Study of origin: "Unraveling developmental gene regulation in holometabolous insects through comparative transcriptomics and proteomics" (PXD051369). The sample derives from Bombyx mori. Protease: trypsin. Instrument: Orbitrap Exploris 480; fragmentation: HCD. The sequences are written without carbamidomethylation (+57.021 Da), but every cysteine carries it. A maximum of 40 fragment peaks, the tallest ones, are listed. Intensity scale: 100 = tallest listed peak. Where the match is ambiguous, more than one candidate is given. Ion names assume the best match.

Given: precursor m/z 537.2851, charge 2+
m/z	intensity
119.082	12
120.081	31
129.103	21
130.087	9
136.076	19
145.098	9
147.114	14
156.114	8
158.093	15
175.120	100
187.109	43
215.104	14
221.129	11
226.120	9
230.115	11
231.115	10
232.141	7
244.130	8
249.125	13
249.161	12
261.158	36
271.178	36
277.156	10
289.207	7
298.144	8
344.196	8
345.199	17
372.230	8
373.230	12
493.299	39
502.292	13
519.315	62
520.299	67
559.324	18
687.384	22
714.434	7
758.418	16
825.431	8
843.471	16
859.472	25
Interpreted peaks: 175.120 = y1; 559.324 = y5; 687.384 = y6; 344.196 = y6²⁺; 758.418 = y7; 859.472 = y8; 215.104 = b2; 158.093 = y1-NH3; 298.144 = b3-H2O; 187.109 = a2
Best match: DVTAQGDLVR (0.99)
Calculated monoisotopic mass: 1072.5513 Da
Error: +4.1 ppm
Intensity explained: 33%